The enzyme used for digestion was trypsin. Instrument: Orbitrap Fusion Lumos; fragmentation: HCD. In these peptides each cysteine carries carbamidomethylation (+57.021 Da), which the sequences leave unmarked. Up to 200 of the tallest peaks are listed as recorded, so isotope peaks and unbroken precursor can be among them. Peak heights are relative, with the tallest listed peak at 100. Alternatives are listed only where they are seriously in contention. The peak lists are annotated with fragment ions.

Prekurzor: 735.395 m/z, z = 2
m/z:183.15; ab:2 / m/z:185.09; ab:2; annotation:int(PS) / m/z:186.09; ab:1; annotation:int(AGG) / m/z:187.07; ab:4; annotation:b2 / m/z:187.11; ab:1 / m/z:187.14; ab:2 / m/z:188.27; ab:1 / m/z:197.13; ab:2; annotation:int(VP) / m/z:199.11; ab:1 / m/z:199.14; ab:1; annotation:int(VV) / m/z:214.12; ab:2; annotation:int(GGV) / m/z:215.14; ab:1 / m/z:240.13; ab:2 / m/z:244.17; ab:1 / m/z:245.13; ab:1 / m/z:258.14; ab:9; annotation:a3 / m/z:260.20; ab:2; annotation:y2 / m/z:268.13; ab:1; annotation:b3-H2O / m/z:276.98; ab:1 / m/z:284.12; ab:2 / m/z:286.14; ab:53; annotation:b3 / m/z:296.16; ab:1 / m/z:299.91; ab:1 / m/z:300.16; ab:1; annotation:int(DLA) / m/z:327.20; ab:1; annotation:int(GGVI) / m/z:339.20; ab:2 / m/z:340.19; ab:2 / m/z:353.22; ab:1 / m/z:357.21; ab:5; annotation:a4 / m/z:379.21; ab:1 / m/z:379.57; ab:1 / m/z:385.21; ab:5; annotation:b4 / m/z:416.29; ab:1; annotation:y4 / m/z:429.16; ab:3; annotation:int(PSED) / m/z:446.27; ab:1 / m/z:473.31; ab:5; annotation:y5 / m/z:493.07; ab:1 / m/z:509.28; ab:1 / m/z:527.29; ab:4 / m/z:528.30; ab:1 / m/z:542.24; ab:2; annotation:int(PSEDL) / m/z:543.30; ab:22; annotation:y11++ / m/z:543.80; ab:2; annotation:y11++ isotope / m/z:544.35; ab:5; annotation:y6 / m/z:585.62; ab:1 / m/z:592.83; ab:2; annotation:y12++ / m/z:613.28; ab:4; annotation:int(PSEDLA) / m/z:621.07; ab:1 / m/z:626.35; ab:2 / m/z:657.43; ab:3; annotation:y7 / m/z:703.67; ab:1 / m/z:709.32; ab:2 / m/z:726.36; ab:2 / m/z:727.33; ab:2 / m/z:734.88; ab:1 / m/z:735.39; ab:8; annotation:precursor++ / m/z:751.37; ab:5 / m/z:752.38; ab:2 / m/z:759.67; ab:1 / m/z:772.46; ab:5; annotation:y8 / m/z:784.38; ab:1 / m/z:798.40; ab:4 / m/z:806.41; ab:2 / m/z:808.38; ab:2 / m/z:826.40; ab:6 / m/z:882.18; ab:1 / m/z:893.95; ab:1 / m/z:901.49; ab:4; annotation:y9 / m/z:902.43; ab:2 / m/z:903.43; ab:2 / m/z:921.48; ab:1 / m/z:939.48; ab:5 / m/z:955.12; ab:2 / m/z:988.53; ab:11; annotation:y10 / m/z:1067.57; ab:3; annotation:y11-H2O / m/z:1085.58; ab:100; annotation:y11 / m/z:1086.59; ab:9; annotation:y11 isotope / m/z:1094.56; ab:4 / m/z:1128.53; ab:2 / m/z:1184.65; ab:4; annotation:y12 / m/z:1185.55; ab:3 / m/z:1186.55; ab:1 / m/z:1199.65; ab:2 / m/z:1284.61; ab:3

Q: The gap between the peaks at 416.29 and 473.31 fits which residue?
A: It works out to 57.02, which fits glycine (G) (residue mass 57.02).

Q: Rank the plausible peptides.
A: ADVVPSEDLAGGVIK
Confidence: 99%

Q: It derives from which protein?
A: D-arabinono-1,4-lactone oxidase (CTHT_0014270, G0S1N8, Chaetomium thermophilum), residues 258 to 272.

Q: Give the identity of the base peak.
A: Ion: y11. m/z: 1085.58. Corresponds to the last 11 residues (PSEDLAGGVIK), charge 1+.